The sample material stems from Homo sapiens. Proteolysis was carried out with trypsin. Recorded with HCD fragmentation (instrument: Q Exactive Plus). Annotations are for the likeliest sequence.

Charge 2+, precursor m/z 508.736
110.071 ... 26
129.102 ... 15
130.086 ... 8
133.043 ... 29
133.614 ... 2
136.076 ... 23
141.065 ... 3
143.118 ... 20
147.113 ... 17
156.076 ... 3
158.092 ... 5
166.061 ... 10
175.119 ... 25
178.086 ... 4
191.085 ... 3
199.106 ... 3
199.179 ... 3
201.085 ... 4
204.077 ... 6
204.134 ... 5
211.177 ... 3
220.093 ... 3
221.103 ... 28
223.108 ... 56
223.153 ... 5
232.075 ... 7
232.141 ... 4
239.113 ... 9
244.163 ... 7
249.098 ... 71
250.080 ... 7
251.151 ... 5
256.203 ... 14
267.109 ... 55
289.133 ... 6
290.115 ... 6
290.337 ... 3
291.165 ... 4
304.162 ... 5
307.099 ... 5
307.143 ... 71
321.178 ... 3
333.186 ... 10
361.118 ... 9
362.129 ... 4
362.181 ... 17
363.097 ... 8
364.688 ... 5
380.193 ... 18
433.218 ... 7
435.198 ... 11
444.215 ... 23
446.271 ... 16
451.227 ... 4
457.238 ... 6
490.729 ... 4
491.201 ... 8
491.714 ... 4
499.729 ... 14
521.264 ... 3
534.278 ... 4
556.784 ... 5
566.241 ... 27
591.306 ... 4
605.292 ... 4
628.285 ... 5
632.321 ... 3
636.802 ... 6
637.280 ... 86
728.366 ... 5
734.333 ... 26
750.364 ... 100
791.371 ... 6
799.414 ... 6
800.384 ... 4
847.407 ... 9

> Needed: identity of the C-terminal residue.
It is arginine (R).

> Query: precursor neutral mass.
Computed: 1015.457 Da. Method: (m/z − 1.00728) × 2.

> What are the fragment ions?
110.071 is imm. H, 158.092 is y1-NH3, 175.119 is y1, 223.153 is internal HL-CO, 239.113 is a2, 249.098 is b2-H2O, 251.151 is internal HL, 267.109 is b2, 304.162 is y2, 362.181 is b3-H2O, 380.193 is b3, 433.218 is b4-H2O, 435.198 is y3, 444.215 is y7++, 451.227 is b4, 499.729 is precursor-H2O++, 566.241 is y4, 637.280 is y5, 750.364 is y6

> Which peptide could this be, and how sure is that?
EHLAMMER
Estimated probability: 99%
Close rivals: none